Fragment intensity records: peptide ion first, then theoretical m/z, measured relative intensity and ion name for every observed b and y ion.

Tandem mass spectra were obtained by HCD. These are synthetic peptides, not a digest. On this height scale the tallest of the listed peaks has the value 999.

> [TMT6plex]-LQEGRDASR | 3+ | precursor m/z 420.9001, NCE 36
175.119 480 y1
262.151 101 y2
331.172 999 y6++
333.188 480 y3
343.254 455 b1
407.243 139 b5++
448.215 430 y4
459.723 76 y8++
464.756 202 b6++
471.313 480 b2
500.275 139 b7++
543.791 177 b8++
600.355 240 b3
657.377 101 b4

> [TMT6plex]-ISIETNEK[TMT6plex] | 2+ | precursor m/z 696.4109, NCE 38
343.254 919 b1
376.276 999 y1
430.286 709 b2
505.318 300 y2
543.370 350 b3
619.361 310 y3
672.413 529 b4
720.409 539 y4
773.461 160 b5
849.452 450 y5
887.504 200 b6
962.536 220 y6
1016.546 230 b7
1049.568 959 y7

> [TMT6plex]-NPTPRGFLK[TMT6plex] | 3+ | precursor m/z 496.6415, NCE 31
245.184 40 y2++
344.213 999 b1
376.276 746 y1
398.237 573 b5++
441.266 27 b2
473.805 173 y6++
489.360 466 y2
500.282 67 b7++
542.314 653 b3
556.824 146 b8++
572.856 999 y8++
693.450 693 y4

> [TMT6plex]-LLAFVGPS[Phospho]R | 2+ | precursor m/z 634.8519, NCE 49
175.119 200 y1
343.254 719 b1
456.338 609 b2
527.375 999 b3
674.444 380 b4
773.512 40 b5
830.534 50 b6

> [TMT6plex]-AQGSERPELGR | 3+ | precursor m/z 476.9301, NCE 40
175.119 639 y1
232.140 100 y2
286.164 150 y5++
301.207 240 b1
345.224 460 y3
364.214 110 y6++
429.266 190 b2
429.735 140 b6++
472.251 30 y8++
474.267 140 y4
486.287 250 b3
500.762 80 y9++
542.783 300 b8++
564.791 120 y10++
571.320 999 y5
573.319 320 b4
599.325 40 b9++
627.836 120 b10++
702.362 180 b5

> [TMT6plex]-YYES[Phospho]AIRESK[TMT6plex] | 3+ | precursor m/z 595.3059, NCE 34
374.729 230 y4++
376.276 669 y1
393.234 460 b1
431.271 70 y5++
463.308 839 y2
466.790 450 y6++
556.297 320 b2
592.350 999 y3
685.339 330 b3